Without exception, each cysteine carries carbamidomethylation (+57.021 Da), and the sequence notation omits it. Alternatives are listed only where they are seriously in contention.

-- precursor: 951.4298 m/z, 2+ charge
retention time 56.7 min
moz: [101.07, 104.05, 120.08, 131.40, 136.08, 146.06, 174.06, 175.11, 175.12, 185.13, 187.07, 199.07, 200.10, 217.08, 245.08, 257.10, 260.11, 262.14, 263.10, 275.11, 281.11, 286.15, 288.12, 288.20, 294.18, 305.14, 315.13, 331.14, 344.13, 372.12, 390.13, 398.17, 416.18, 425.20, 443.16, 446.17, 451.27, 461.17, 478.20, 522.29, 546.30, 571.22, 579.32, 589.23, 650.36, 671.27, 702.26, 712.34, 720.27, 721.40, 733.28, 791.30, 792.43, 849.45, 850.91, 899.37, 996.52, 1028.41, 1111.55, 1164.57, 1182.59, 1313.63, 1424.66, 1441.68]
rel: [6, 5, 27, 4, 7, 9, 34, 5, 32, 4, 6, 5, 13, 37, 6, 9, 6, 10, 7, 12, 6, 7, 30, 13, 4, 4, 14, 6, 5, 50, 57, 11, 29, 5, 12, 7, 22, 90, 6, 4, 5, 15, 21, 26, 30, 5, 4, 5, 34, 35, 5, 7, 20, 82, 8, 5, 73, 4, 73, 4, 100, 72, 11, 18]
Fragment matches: 175.12 (y(1)); 288.20 (y(2)); 451.27 (y(3)); 579.32 (y(4)); 650.36 (y(5)); 721.40 (y(6)); 792.43 (y(7)); 849.45 (y(8)); 996.52 (y(9)); 1111.55 (y(10)); 1182.59 (y(11)); 1313.63 (y(12)); 1441.68 (y(13)); 174.06 (b(1)); 275.11 (b(2)); 390.13 (b(3)); 461.17 (b(4)); 589.23 (b(5)); 720.27 (b(6)); 791.30 (b(7)); 1164.57 (y(11)-H2O); 1424.66 (y(13)-NH3); 712.34 (y(13)-H2O++); 257.10 (b(2)-H2O); 372.12 (b(3)-H2O); 443.16 (b(4)-H2O); 571.22 (b(5)-H2O); 702.26 (b(6)-H2O); 146.06 (a(1)); 187.07 (internal-DA); 199.07 (internal-TD-H2O); 200.10 (internal-AQ); 217.08 (internal-TD); 260.11 (internal-QM); 263.10 (internal-DF); 288.12 (internal-TDA); 315.13 (internal-DAQ); 331.14 (internal-AQM); 416.18 (internal-TDAQ); 446.17 (internal-DAQM); 101.07 (imm Q); 104.05 (imm M); 120.08 (imm F); 136.08 (imm Y)
Possible identities:
1. [Acetyl]-MTDAQMADFGAAAQYLR, 99%
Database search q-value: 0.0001
Protein match: Myosin-6 (MYH6, P13533)
Residues: 1-17
Species: Homo sapiens
Order not fixed by the main ion series: none

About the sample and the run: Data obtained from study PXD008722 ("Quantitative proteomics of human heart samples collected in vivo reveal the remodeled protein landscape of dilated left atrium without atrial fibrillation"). Derived from Homo sapiens. Deep label-free proteomics of cardiac biopsies taken during mitral valve surgery from patients with mitral valve regurgitation and dilated left atrium but no atrial fibrillation, comparing right atrium, left atrium and left ventricle. These runs cover only right atrial biopsies from three individuals, each pre-fractionated into 12 high-pH fractions. Proteolytic enzyme: trypsin. These are HCD spectra acquired on Q Exactive.